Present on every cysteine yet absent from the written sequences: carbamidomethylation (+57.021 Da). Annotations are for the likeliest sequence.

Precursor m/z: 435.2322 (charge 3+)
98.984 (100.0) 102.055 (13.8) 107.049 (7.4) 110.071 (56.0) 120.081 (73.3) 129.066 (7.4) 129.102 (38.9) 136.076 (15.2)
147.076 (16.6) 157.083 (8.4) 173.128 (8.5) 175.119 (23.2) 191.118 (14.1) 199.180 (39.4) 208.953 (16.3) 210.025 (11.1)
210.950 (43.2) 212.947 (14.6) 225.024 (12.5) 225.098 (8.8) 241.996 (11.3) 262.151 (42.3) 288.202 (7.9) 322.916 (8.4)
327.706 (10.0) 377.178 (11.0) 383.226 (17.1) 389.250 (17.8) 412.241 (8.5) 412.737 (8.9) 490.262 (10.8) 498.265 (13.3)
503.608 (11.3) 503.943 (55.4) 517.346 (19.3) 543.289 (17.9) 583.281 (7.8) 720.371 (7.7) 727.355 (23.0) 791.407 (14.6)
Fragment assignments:
175.12 → y1+
412.24 → y7++
543.29 → y9++
191.12 → a2+
120.08 → imm(F)
136.08 → imm(Y)
Best hit: FAFDYATKKGR
Reliability: 90%
Could also be: n/a
PTMs: none | Mass error: +2.1 ppm | Share of listed intensity explained: 18% | Cleavages seen: 3 of 10 | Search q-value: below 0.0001
Probable co-eluting peptide: SSLSHAMVIDSR (3+, m/z 434.89): y2+ 262.15, y3+ 377.18, y4+ 490.26, b6+ 583.28, y6+ 720.37, y7+ 791.41

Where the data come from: The study's record names Homo sapiens and Mus musculus. Protease for the digest: trypsin. What were the spectra measured on? Q Exactive.